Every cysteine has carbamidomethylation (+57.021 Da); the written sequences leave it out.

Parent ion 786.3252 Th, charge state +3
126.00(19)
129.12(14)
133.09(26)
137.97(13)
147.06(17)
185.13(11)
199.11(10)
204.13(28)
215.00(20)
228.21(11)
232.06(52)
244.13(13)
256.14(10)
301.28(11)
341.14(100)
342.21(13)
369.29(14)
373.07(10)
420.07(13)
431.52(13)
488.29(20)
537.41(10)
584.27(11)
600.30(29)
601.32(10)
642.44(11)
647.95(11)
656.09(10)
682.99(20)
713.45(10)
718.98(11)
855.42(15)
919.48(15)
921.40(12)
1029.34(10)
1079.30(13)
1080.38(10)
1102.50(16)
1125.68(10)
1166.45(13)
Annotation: y1 = 147.06, y2 = 244.13, y3 = 341.14, y4 = 488.29, y8 = 919.48, y9 = 1079.30, y10 = 1166.45, b2 = 232.06, b6 = 600.30, b7 = 713.45, y1-H2O = 129.12, a2 = 204.13, b16^2+ or b8-H2O = 855.42, b6 isotope = 601.32, y9 isotope = 1080.38
Leading candidate: ACPTGLLCCSASCGN[Deamidated]VCM[Oxidation]PPK (prob. 0.95)
Modified residues: deamidation on N15 and oxidation on M18
Theoretical neutral mass: 2355.9448 Da
Mass error: +3.8 ppm
Backbone bonds with an ion: 10 of 20
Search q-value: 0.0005
Source protein: WAP domain-containing protein (WFDC10AL, A0A8D0J2P9)
Location: 64-84
Residues the ladder does not order: A1-C2, P3-L6, C8-A11, G14-C17

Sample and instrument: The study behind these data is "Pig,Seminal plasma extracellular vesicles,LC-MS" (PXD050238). Species sampled: Sus scrofa domesticus. The sample: strain: Yorkshire; material: seminal plasma extracellular vesicles; extract: ultracentrifugation-isolated vesicles, urea lysis, FASP trypsin digest. The protease used was trypsin. Mass spectrometer: Orbitrap Fusion. Fragmentation method: HCD. Fragments were measured at unit resolution, so match them within 0.5 m/z.